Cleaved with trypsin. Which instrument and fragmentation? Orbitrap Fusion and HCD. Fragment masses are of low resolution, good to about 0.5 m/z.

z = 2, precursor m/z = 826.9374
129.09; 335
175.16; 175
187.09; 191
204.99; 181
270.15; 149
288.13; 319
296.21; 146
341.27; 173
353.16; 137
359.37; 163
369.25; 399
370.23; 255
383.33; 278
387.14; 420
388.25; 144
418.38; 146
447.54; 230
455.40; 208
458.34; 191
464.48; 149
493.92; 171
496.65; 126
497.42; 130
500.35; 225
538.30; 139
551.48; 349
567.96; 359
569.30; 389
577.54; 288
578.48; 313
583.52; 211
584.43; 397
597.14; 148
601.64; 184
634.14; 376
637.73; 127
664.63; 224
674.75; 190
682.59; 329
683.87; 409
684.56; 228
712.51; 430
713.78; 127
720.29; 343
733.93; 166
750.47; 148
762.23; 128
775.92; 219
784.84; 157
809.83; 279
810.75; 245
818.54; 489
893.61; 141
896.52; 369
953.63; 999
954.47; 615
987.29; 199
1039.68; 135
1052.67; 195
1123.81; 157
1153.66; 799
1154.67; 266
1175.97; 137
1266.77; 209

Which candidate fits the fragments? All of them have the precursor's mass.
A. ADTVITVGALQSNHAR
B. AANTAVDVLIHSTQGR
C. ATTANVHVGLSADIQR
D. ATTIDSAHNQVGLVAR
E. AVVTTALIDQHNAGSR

ADTVITVGALQSNHAR, listed as A.

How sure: confident, 99%
Peaks accounted for: {"175.16": "y1", "187.09": "b2", "270.15": "b3-H2O", "288.13": "b3", "359.37": "a4", "369.25": "b4-H2O", "383.33": "y3", "387.14": "b4", "388.25": "b4 iso1", "497.42": "y4", "500.35": "b5", "577.54": "y11²⁺", "583.52": "b6-H2O", "584.43": "y5", "601.64": "b6", "634.14": "y12²⁺", "682.59": "b7-H2O", "683.87": "y13²⁺", "712.51": "y6", "733.93": "y14²⁺", "896.52": "y8", "953.63": "y9", "954.47": "y9 iso1", "1052.67": "y10", "1153.66": "y11", "1154.67": "y11 iso1", "1266.77": "y12"}